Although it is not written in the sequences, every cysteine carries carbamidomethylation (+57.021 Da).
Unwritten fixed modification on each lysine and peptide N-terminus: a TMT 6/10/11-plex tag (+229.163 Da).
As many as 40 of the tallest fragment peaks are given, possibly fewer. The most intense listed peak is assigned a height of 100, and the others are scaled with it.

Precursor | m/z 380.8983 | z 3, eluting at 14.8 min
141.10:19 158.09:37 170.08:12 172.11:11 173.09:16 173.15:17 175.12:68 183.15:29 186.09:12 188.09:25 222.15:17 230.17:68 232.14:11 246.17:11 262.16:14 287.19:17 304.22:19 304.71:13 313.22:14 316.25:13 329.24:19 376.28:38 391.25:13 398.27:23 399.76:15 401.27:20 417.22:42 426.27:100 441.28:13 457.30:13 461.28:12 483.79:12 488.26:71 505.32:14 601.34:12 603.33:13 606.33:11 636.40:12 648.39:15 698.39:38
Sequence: GRPIAGQGR
Estimated confidence: very strong, 99%
PTMs: only the fixed ones
Formula: C45[13C]4H86N17[15N]O13
Precursor mass error: +0.4 ppm
Cleavages seen: 8 of 8
Taxon: Mus musculus
Residues whose order the peaks leave open: none
Fragment ions: y1 = 175.12, y2 = 232.14, y4 = 417.22, y5 = 488.26, y6 = 601.34, y7 = 698.39, b1 = 287.19, b2²⁺ = 222.15, b6²⁺ = 391.25, b8²⁺ = 483.79, y1-NH3 = 158.09, b2-NH3 = 426.27, b3-NH3²⁺ = 262.16, b4-NH3 = 636.40, int GQ = 186.09, cleaved tag = 230.17

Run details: The sample is from Mus musculus. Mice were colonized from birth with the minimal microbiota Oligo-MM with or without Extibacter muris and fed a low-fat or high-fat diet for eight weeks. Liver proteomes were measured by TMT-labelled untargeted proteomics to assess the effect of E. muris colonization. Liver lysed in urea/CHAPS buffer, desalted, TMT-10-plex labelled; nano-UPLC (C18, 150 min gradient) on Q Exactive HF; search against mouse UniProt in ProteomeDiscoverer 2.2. Sample conditions: material: liver. Proteins were cut into peptides with trypsin. Acquisition instrument: Q Exactive HF.